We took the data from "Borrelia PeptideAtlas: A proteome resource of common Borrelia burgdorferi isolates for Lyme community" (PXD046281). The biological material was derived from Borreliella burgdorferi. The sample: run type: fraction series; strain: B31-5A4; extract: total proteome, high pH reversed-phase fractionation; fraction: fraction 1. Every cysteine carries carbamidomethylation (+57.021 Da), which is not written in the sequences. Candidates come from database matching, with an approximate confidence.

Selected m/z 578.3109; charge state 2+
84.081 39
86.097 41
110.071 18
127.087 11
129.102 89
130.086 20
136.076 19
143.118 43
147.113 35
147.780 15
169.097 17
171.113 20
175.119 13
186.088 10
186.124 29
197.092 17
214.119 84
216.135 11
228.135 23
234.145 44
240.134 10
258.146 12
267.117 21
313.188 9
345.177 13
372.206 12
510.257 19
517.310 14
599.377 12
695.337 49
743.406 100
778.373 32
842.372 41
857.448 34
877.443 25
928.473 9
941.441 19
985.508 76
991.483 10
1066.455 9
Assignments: no ion series assigned
Interpretation: none found
Neutral mass: 1154.607 Da